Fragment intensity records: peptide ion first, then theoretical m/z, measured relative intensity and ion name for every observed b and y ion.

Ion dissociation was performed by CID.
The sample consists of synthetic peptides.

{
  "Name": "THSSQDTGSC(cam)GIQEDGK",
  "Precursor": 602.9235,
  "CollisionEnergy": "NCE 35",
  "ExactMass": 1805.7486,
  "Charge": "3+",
  "Mz": [204.134, 207.093, 239.114, 271.122, 288.635, 319.161, 326.146, 328.635, 345.177, 373.688, 379.159, 407.670, 413.178, 448.204, 451.186, 453.703, 497.219, 525.730, 531.201, 541.237, 559.712, 576.253, 576.262, 616.254, 633.767, 656.263, 680.283, 689.346, 741.312, 744.805, 746.368, 757.311, 784.828, 802.318, 814.333, 830.829, 853.358, 901.365, 906.399, 993.431, 1050.452, 1061.395, 1118.417, 1231.501],
  "h": [73, 5, 31, 4, 15, 96, 7, 18, 56, 50, 148, 45, 20, 272, 165, 228, 120, 257, 272, 68, 240, 999, 999, 317, 18, 124, 303, 111, 40, 208, 455, 79, 43, 335, 99, 70, 7, 115, 157, 58, 78, 61, 37, 20],
  "ann": ["y2", "b4^2", "b2", "b5^2", "y5^2", "y3", "b3", "b6^2", "y6^2", "y7^2", "b7^2", "b8^2", "b4", "y4", "b9^2", "y8^2", "y9^2", "y10^2", "b10^2", "b5", "b11^2", "y11^2", "y5", "b12^2", "y12^2", "b6", "b13^2", "y6", "y14^2", "b14^2", "y7", "b7", "y15^2", "b15^2", "b8", "b16^2", "y16^2", "b9", "y8", "y9", "y10", "b10", "b11", "b12"]
}

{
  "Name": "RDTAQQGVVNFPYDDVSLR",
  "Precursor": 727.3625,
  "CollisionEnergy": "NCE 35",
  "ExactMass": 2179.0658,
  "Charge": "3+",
  "Mz": [272.135, 288.203, 295.169, 350.672, 373.183, 375.235, 379.183, 428.717, 434.214, 444.220, 474.303, 478.251, 482.740, 535.273, 556.275, 572.279, 589.330, 608.807, 613.296, 657.333, 662.830, 700.337, 704.357, 712.364, 738.865, 740.875, 757.359, 796.379, 804.904, 853.892, 856.427, 867.421, 903.426, 904.452, 946.942, 955.496, 964.473, 1003.484, 1069.538, 1111.542, 1216.607, 1225.585, 1324.653, 1480.743],
  "h": [1, 22, 3, 1, 10, 64, 51, 156, 2, 18, 33, 161, 286, 180, 174, 39, 30, 722, 105, 58, 194, 46, 53, 24, 3, 12, 66, 33, 29, 130, 199, 75, 72, 20, 28, 110, 999, 53, 65, 111, 146, 140, 62, 2],
  "ann": ["b2", "y2", "y5^2", "b6^2", "b3", "y3", "b7^2", "b8^2", "y7^2", "b4", "y4", "b9^2", "y8^2", "b10^2", "y9^2", "b5", "y5", "b11^2", "y10^2", "b12^2", "y11^2", "b6", "y6", "y12^2", "b13^2", "y13^2", "b7", "b14^2", "y14^2", "b15^2", "b8", "y7", "b16^2", "y16^2", "b17^2", "b9", "y8", "b18^2", "b10", "y9", "b11", "y10", "y11", "y13"]
}

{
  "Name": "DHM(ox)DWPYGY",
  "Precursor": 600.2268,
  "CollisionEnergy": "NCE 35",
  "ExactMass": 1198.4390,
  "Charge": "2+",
  "Mz": [182.081, 239.103, 253.093, 258.081, 351.121, 399.647, 402.166, 481.179, 499.219, 509.690, 515.155, 542.713, 685.298, 701.235, 798.288, 800.325, 947.360, 961.351, 1018.372, 1084.419],
  "h": [59, 175, 7, 1, 2, 23, 61, 41, 999, 251, 51, 8, 30, 890, 55, 11, 5, 403, 164, 1],
  "ann": ["y1", "y2", "b2", "b4^2", "b5^2", "b6^2", "y3", "b7^2", "y4", "b8^2", "b4", "y8^2", "y5", "b5", "b6", "y6", "y7", "b7", "b8", "y8"]
}

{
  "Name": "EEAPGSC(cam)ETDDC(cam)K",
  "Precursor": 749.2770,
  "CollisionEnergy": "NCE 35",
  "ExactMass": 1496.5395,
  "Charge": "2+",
  "Mz": [259.092, 307.143, 330.130, 384.147, 422.170, 427.182, 464.163, 484.204, 536.190, 537.197, 571.236, 584.716, 620.234, 638.245, 684.756, 731.266, 767.288, 860.309, 927.318, 961.357, 1014.350, 1071.372, 1076.384, 1168.425, 1191.411, 1239.462, 1351.441],
  "h": [24, 91, 68, 15, 35, 4, 5, 6, 7, 58, 22, 999, 435, 93, 5, 172, 67, 13, 101, 14, 47, 34, 18, 335, 37, 19, 3],
  "ann": ["b2", "y2", "b3", "y6^2", "y3", "b4", "y7^2", "b5", "y9^2", "y4", "b6", "y10^2", "y11^2", "y5", "y12^2", "b7", "y6", "b8", "y7", "b9", "y8", "y9", "b10", "y10", "b11", "y11", "b12"]
}

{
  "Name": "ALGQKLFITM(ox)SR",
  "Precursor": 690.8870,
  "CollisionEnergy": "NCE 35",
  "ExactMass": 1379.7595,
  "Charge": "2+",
  "Mz": [242.150, 262.151, 306.197, 370.208, 385.697, 409.186, 436.274, 498.303, 506.286, 510.234, 560.315, 570.316, 598.826, 603.831, 611.388, 623.318, 655.368, 758.456, 770.387, 871.540, 883.471, 972.588, 1011.566, 1119.623, 1139.624, 1196.646, 1206.655],
  "h": [24, 39, 2, 159, 5, 100, 7, 135, 113, 349, 29, 61, 561, 34, 428, 436, 133, 173, 988, 223, 999, 66, 349, 28, 15, 55, 38],
  "ann": ["b3", "y2", "b6^2", "b4", "y6^2", "y3", "b8^2", "b5", "y8^2", "y4", "b10^2", "y9^2", "y10^2", "b11^2", "b6", "y5", "y11^2", "b7", "y6", "b8", "y7", "b9", "y8", "b10", "y9", "y10", "b11"]
}

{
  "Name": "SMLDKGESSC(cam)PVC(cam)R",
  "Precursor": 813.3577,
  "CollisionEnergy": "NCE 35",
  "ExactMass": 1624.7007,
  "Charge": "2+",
  "Mz": [332.164, 335.150, 381.179, 424.695, 434.218, 447.191, 468.211, 526.218, 531.271, 548.226, 575.286, 590.266, 632.307, 646.286, 647.779, 691.301, 704.321, 726.302, 761.350, 778.333, 848.382, 865.365, 935.414, 994.408, 1051.430, 1095.445, 1179.525, 1192.497, 1291.566, 1294.551, 1407.635, 1451.596],
  "h": [26, 40, 4, 5, 11, 73, 5, 5, 235, 26, 46, 391, 68, 3, 152, 145, 268, 15, 156, 199, 44, 399, 47, 176, 999, 92, 90, 4, 45, 108, 28, 47],
  "ann": ["b3", "y2", "b7^2", "b8^2", "y3", "b4", "b9^2", "y9^2", "y4", "b10^2", "b5", "y10^2", "b6", "b12^2", "y11^2", "y5", "y12^2", "b13^2", "b7", "y6", "b8", "y7", "b9", "y8", "y9", "b10", "y10", "b11", "b12", "y11", "y12", "b13"]
}

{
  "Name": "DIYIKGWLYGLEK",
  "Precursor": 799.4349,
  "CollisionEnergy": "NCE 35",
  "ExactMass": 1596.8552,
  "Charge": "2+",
  "Mz": [229.118, 276.155, 389.239, 392.182, 438.734, 446.261, 483.258, 495.276, 505.266, 547.306, 603.848, 605.319, 609.324, 633.361, 661.861, 685.379, 690.382, 722.408, 726.382, 741.921, 876.461, 908.488, 965.509, 989.545, 1093.604, 1152.609, 1206.688, 1209.630, 1322.714, 1369.751, 1451.757],
  "h": [19, 18, 14, 273, 1, 85, 2, 1, 79, 104, 94, 8, 128, 12, 1, 330, 55, 102, 8, 270, 34, 127, 999, 38, 475, 33, 126, 35, 31, 41, 37],
  "ann": ["b2", "y2", "y3", "b3", "b7^2", "y4", "y8^2", "b8^2", "b4", "y9^2", "y10^2", "b10^2", "y5", "b5", "b11^2", "y11^2", "b6", "y6", "b12^2", "y12^2", "b7", "y7", "y8", "b8", "y9", "b9", "y10", "b10", "b11", "y11", "b12"]
}

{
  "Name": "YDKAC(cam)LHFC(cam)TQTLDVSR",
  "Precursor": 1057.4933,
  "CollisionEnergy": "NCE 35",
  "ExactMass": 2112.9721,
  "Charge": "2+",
  "Mz": [361.219, 407.193, 460.246, 476.246, 478.230, 518.239, 589.330, 598.255, 638.260, 648.779, 682.325, 690.378, 712.808, 738.867, 751.344, 763.332, 818.437, 819.874, 854.401, 877.387, 888.403, 918.448, 919.484, 970.438, 975.962, 1035.472, 1079.515, 1195.502, 1226.583, 1296.550, 1363.642, 1424.609, 1476.726, 1525.656, 1636.757, 1638.740, 1707.794, 1753.767, 1835.889, 1852.836, 1939.868],
  "h": [128, 15, 38, 78, 39, 3, 25, 5, 26, 4, 24, 74, 2, 8, 123, 9, 64, 91, 142, 32, 249, 999, 413, 10, 26, 225, 301, 40, 429, 20, 456, 38, 131, 24, 54, 49, 21, 135, 4, 22, 14],
  "ann": ["y3", "b3", "y8^2", "y4", "b4", "b8^2", "y5", "b9^2", "b5", "b10^2", "y11^2", "y6", "b11^2", "y12^2", "b6", "b12^2", "y7", "b13^2", "y14^2", "b14^2", "b7", "y15^2", "y8", "b16^2", "y16^2", "b8", "y9", "b9", "y10", "b10", "y11", "b11", "y12", "b12", "y13", "b13", "y14", "b14", "y15", "b15", "b16"]
}

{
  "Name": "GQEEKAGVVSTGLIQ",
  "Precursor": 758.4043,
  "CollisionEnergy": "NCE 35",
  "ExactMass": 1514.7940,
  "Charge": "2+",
  "Mz": [260.160, 315.130, 350.667, 373.245, 400.201, 430.266, 444.173, 531.314, 572.267, 572.286, 601.343, 618.346, 628.828, 643.305, 665.864, 685.370, 700.326, 717.414, 729.894, 799.394, 816.483, 873.504, 898.463, 944.541, 985.495, 1072.636, 1086.543, 1143.564, 1201.679, 1256.648, 1330.721, 1369.732],
  "h": [89, 25, 2, 13, 3, 45, 84, 75, 181, 181, 167, 496, 393, 131, 67, 940, 490, 397, 10, 596, 34, 63, 999, 81, 205, 63, 175, 61, 53, 340, 26, 186],
  "ann": ["y2", "b3", "b7^2", "y3", "b8^2", "y4", "b4", "y5", "b5", "b12^2", "y12^2", "y6", "b13^2", "b6", "y13^2", "b14^2", "b7", "y7", "y14^2", "b8", "y8", "y9", "b9", "y10", "b10", "y11", "b11", "b12", "y12", "b13", "y13", "b14"]
}